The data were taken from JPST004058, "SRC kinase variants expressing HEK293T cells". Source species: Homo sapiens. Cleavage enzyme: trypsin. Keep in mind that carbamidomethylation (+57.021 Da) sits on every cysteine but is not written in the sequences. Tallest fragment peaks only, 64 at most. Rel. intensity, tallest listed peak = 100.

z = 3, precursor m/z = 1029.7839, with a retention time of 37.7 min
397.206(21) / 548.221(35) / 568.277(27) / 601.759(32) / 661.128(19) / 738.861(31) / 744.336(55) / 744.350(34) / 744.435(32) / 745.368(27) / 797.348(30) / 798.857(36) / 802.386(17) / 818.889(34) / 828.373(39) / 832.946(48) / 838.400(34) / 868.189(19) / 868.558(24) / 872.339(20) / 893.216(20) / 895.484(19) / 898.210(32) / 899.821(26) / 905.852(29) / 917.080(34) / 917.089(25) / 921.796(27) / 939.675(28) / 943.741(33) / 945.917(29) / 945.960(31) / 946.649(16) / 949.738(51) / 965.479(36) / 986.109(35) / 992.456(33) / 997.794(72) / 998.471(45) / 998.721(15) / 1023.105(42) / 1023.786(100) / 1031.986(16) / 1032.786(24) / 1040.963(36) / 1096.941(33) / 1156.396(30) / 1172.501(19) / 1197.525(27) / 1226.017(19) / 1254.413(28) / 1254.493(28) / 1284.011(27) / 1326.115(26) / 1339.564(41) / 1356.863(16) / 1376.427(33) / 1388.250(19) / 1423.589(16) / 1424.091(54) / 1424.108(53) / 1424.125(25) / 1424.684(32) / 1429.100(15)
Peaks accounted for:
m/z 548.22: y4
m/z 601.76: y10 2+
m/z 744.35: y6
m/z 895.48: b9
m/z 945.92: y17-H3PO4 2+
m/z 1023.79: parent-H2O 3+
m/z 1096.94: y19 2+
m/z 1339.56: y24 2+
m/z 1423.59: y26 2+
Best hit: QLPALDGSLM[Oxidation]GPES[Phospho]PPAQEEEAPVS[Phospho]PHK - 90%
Mods: oxidation on M10, phosphorylation on S14 and phosphorylation on S25
Precursor error: -1.5 ppm
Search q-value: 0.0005
Species: Homo sapiens